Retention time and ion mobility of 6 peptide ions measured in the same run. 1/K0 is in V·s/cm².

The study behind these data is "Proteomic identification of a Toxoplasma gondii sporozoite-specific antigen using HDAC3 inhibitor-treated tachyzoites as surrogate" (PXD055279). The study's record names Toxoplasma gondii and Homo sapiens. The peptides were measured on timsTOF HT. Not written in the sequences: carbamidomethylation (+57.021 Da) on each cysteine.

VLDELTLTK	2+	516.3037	9.8	0.868
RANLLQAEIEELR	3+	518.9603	12.6	0.839
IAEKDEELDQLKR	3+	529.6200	4.2	0.838
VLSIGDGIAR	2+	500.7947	9.0	0.874
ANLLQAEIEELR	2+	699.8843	15.3	1.022
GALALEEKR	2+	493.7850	3.4	0.863